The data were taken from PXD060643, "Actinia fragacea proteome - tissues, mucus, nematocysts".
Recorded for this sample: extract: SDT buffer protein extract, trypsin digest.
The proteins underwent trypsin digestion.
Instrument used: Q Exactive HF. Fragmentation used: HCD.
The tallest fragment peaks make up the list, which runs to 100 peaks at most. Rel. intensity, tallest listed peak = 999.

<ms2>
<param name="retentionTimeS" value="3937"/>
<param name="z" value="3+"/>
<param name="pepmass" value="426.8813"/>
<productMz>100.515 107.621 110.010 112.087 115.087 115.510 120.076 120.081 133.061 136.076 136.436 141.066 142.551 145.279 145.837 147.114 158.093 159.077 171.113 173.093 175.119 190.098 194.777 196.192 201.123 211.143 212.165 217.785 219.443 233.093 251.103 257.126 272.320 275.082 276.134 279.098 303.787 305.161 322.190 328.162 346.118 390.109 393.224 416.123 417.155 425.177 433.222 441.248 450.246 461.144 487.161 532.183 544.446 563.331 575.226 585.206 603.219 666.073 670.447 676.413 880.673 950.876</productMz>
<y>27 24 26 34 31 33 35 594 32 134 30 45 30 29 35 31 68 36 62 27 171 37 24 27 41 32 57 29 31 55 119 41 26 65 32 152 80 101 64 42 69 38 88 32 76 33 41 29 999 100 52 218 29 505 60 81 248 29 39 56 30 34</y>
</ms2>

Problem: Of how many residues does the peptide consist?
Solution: The peptide is 13 residues long.

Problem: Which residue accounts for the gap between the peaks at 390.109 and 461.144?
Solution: Here the gap is 71.035, a match for alanine (A) with its residue mass of 71.037.

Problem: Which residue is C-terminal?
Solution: Arginine, i.e. R.

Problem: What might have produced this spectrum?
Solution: DC(+57.02)GGAAAILGAFR
Match confidence: very strong, 99%

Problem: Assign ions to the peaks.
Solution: y_4 450.246; imm. F 120.081; y_5 563.331; b_7 603.219; b_6 532.183; y_1 175.119; y_2-NH3 305.161; b_5 461.144; y_3 393.224; b_7-H2O 585.206; int C(+57.02)GGA 346.118; y_1-NH3 158.093; int C(+57.02)GG 275.082; y_2 322.190; int LG 171.113; a_7 575.226; y_6 676.413; y_4-NH3 433.222; int GGAA 257.126; b_4 390.109; imm. R-NH3 112.087; int GAF 276.134